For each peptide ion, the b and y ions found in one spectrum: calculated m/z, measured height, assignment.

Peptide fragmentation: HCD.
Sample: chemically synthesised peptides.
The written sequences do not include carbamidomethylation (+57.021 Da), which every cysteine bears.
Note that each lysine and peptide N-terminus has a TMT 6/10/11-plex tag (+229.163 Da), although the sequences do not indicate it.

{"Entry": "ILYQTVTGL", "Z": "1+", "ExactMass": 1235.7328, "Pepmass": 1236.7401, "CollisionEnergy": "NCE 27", "productMz": [290.171,343.254,456.338,490.287,618.346,619.402,747.460,781.409,848.508,894.493,947.576,1048.624,1105.646], "relInt": [2.00,25.00,42.99,2.00,2.00,49.00,64.99,3.00,68.02,3.00,100.00,72.02,23.00], "label": ["y3","b1","b2","y5","y6","b3","b4","y7","b5","y8","b6","b7","b8"]}

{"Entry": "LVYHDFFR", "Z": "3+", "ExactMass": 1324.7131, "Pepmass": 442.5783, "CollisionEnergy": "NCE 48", "productMz": [175.119,322.187,343.254,361.174,442.323,469.256,584.283,605.386,721.342], "relInt": [26.00,6.00,100.00,2.00,41.99,18.01,10.00,8.00,2.00], "label": ["y1","y2","b1","y5(2+)","b2","y3","y4","b3","y5"]}

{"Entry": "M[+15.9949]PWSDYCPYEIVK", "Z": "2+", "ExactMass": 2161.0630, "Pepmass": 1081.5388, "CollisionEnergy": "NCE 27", "productMz": [376.276,377.206,475.344,588.428,660.338,717.471,747.370,862.397,893.440,977.587,1025.460,1137.618,1185.491,1300.681,1502.740,1785.872], "relInt": [64.99,100.00,30.00,25.00,9.00,9.00,6.00,32.01,50.00,41.99,16.00,15.00,15.00,31.01,8.00,16.00], "label": ["y1","b1","y2","y3","b3","y4","b4","b5","y12(2+)","y6","b6","y7","b7","y8","y10","y12"]}